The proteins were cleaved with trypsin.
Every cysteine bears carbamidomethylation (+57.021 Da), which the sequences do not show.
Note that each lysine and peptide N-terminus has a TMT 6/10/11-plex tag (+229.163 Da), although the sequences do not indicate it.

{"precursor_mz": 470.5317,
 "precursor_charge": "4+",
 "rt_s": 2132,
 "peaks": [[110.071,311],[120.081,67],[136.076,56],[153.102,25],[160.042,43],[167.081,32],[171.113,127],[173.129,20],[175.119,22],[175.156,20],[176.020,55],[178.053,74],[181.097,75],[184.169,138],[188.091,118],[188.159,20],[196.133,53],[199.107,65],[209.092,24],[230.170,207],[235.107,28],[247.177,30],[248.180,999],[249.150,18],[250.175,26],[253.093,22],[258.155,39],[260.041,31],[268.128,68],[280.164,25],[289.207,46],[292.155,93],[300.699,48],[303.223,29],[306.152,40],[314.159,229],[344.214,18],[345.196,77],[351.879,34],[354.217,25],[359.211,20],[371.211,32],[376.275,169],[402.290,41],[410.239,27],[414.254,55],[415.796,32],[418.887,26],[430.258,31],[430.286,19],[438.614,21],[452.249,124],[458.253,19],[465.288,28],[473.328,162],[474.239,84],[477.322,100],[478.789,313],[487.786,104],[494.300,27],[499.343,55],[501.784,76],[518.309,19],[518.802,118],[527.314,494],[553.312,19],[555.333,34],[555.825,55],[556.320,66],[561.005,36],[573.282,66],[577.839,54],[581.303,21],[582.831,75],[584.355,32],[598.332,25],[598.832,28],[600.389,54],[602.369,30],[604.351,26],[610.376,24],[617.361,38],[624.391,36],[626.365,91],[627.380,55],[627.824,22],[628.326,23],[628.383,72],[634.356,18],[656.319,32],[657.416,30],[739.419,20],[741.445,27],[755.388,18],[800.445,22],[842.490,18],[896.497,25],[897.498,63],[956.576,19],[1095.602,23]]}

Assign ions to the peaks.
y1+ at 376.28 | y2+ at 473.33 | y3+ at 602.37 | y5++ at 430.26 | y6+ at 956.58 | y6++ at 478.79 | y7++ at 527.31 | y7+++ at 351.88 | y8++ at 577.84 | y9++ at 626.37 | b4+ at 628.38 | y3-H2O+ at 584.36 | y4-NH3+ at 741.45 | y5-NH3+ at 842.49 | y7-H2O++ at 518.31 | y7-NH3++ at 518.80 | y9-H2O++ at 617.36 | b4-H2O+ at 610.38 | a1+ at 303.22 | a4+ at 600.39 | int. PPTRE at 581.30 | whole tag at 230.17

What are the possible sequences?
{"TPSLPTPPTREPK": 0.99}

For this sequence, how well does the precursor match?
m/z calculated: 470.5318. Resulting error: -0.2 ppm.

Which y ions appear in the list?
y1, y2, y3, y5, y6, y7, y8 and y9.

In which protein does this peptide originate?
Microtubule-associated protein tau (MAPT, P10636), residues 529 to 541.

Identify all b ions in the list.
b4.